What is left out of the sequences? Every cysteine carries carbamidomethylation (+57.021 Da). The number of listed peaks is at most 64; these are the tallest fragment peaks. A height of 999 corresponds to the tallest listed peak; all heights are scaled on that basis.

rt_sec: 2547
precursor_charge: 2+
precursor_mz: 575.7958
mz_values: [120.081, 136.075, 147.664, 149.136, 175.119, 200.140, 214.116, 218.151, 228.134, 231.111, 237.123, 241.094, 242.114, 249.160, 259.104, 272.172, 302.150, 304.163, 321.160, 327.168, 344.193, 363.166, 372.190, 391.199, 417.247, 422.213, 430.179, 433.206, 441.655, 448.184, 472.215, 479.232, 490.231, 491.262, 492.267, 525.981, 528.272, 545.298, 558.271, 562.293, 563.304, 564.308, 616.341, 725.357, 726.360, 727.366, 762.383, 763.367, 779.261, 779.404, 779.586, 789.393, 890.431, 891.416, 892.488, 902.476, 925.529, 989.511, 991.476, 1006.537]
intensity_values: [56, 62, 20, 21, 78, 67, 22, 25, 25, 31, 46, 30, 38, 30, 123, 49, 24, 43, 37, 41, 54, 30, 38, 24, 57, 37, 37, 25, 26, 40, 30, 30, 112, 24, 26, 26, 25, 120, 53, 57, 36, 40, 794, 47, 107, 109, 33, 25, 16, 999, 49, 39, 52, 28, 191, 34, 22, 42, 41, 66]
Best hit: GSNLYAQLER (firm, 99%)
Modified residues: none
Elemental formula: C49H79N15O17
Mass error: -0.7 ppm
Explained intensity: 65%
Protein match: TBC1 domain family, member 19 (Tbc1d19, A6IJF4)
Measured neutral mass: 1149.577 Da
Fragment assignments: 779.404 [y6], 616.341 [y5], 892.488 [y7], 259.104 [b3], 545.298 [y4], 175.119 [y1], 200.140 [NL-CO internal], 1006.537 [y8], 136.075 [immonium Y], 417.247 [y3], 344.193 [a4], 304.163 [y2], 989.511 [y8-NH3], 372.190 [b4], 762.383 [y6-NH3], 231.111 [a3], 241.094 [b3-H2O], 363.166 [YAQ internal], 228.134 [NL internal], 528.272 [y4-NH3], 391.199 [NLY internal]

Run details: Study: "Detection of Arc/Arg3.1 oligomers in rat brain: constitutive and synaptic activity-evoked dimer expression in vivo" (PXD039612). Organism of origin: Rattus norvegicus. DSG-crosslinked tissue lysates immunoprecipitated (anti-Arc antibody or nanobody), SDS-PAGE, Coomassie-stained bands excised, in-gel trypsin digest; nanoLC C18 with Exploris 480, FAIMS (CV -45/-65 V), DDA. The digest was prepared with trypsin. Acquisition details: instrument Orbitrap Exploris 480, fragmentation HCD.